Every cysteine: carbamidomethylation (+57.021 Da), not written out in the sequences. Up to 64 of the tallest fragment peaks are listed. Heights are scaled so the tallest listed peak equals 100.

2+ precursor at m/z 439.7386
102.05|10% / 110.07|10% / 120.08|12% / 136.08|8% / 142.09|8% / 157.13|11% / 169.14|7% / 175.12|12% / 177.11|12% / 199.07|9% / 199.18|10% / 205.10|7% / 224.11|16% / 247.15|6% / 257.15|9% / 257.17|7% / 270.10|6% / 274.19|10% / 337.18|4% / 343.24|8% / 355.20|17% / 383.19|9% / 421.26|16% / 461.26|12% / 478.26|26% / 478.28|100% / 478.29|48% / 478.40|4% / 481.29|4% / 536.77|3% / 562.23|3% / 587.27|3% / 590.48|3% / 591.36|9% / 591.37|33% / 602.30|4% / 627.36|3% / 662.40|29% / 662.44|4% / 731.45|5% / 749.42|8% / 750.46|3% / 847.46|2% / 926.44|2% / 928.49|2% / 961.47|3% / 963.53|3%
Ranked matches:
1. ESAIGFVR [secure, 99%]
Matched intensity: 46%
Protein match: Lactotransferrin (Ltf, P08071)
Protein's organism: Mus musculus
Observed mass: 877.463 Da
Order not shown by the fragments: none
Ion assignments:
102.05 → a1
120.08 → imm(F)
175.12 → y1
199.07 → b2-H2O
205.10 → int(GF)
274.19 → y2
383.19 → b4-H2O
421.26 → y3
461.26 → y4-NH3
478.28 → y4
587.27 → b6-H2O
591.36 → y5
662.40 → y6
749.42 → y7

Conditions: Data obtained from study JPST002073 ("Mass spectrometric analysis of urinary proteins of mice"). Derived from Mus musculus. Protease for the digest: trypsin. The peptides were measured on TripleTOF 5600.